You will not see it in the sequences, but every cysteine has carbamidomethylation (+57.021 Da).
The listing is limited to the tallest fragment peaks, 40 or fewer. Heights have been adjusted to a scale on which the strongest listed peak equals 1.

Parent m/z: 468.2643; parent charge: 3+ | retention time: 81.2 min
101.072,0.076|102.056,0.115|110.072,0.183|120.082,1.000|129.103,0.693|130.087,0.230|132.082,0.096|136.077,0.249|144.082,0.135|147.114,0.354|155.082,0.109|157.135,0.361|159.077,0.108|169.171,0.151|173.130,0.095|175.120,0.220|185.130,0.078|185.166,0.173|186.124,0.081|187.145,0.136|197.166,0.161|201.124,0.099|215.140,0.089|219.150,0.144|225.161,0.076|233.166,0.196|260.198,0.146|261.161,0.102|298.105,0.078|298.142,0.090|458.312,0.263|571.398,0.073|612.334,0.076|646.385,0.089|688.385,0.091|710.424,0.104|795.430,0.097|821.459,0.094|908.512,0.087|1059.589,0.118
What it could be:
#1 ASGKPFEDIGLIR, strong
Modifications: none; Theoretical neutral mass: 1401.7616 Da; Precursor error: +6.7 ppm; Share of listed intensity explained: 27%; Bonds covered: 5 of 12; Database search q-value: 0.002; Source protein: Aspartate transaminase (AAT1, A0A1D8PHC9); Protein's organism: Candida albicans; Neutral mass: 1401.771 Da; Order not fixed by the main ion series: A1-S2, G3-K4, P5-D8, G10-I12
Fragment matches:
102.056  Imm-E
120.082  Imm-F
159.077  b2
175.120  y1
458.312  y4
571.398  y5
1059.589  y9

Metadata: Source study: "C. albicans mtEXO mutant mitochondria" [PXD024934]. Species sampled: Candida albicans. The sample: material: isolated mitochondria; extract: FASP trypsin digest. Digestion of the proteins employed trypsin. For these measurements the instrument was LTQ Orbitrap Elite and fragmentation was done by HCD.